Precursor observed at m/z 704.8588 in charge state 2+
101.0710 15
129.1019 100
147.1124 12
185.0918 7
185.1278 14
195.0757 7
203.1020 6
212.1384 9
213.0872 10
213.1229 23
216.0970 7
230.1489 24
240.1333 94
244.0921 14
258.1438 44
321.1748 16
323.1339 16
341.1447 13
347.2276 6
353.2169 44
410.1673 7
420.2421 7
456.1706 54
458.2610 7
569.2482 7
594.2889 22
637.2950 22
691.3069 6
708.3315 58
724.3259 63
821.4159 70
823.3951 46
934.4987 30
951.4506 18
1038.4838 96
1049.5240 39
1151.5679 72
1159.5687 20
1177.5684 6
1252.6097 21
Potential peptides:
* KEM[+15.9949]QINSAEKSK - 0.60
Peak identities: 101.07 -> Q immonium; 129.10 -> y1-H2O; 147.11 -> y1; 230.15 -> a2; 240.13 -> b2-H2O; 258.14 -> b2; 1151.57 -> y10

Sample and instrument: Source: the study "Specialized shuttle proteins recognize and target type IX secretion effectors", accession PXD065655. Sample: Flavobacterium johnsoniae. Recorded for this sample: strain: CJ1827 (streptomycin-resistant derivative of ATCC 17061); material: cell lysate; medium: Casitone Yeast Extract (CYE); extract: anti-GFP co-immunoprecipitation after DSSO cross-linking. The digesting enzyme was trypsin. Analysis was carried out on Q Exactive Plus. The software merged each recognised isotope cluster into one peak at charge 1.